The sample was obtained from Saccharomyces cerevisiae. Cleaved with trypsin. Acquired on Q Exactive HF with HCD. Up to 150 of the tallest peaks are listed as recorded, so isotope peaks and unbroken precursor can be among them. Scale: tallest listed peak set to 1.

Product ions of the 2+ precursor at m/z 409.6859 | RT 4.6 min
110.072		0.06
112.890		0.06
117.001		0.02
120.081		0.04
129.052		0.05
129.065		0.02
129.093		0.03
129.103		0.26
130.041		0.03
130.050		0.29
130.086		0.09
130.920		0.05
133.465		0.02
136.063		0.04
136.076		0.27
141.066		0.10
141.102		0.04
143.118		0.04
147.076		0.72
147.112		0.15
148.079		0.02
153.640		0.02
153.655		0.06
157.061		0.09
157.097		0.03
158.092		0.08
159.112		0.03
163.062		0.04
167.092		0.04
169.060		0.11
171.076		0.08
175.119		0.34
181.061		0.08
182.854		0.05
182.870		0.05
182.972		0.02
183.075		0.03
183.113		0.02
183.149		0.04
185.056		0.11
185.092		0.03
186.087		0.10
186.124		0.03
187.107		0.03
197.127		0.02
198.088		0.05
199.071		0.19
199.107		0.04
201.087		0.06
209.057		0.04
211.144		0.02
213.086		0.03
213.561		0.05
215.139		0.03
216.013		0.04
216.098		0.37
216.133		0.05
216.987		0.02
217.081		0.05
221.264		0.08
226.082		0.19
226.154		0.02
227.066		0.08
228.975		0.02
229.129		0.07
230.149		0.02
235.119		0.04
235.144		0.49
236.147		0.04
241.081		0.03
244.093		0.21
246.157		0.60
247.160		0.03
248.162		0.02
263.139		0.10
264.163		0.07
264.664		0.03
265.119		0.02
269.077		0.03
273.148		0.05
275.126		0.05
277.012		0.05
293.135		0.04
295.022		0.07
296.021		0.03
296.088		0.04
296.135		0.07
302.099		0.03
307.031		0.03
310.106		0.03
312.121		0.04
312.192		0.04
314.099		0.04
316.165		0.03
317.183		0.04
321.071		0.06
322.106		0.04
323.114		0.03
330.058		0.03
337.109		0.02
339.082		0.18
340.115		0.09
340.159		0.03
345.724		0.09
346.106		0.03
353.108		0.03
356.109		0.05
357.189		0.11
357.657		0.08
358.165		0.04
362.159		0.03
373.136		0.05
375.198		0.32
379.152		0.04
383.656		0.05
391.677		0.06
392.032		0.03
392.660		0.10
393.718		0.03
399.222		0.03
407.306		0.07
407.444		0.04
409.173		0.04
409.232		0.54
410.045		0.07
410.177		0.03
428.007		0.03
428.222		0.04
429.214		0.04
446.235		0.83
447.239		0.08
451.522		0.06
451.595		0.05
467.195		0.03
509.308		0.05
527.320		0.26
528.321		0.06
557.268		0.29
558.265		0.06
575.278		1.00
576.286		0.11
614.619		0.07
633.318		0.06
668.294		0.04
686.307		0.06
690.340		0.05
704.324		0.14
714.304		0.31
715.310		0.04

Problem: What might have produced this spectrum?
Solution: NEEAEAR
Conf.: very strong, 99%

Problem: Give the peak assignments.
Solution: 158.09 -> y1-17 | 175.12 -> y1 | 183.08 -> internal-EA-18 | 201.09 -> internal-EA | 216.10 -> a2 | 226.08 -> b2-18 | 227.07 -> b2-17 | 229.13 -> y2-17 | 244.09 -> b2 | 246.16 -> y2 | 247.16 -> y2+i | 356.11 -> b3-17 | 357.19 -> y3-18 | 373.14 -> b3 | 375.20 -> y3 | 428.22 -> y4-18 | 429.21 -> y4-17 | 446.24 -> y4 | 447.24 -> y4+i | 557.27 -> y5-18 | 575.28 -> y5 | 576.29 -> y5+i | 686.31 -> y6-18 | 704.32 -> y6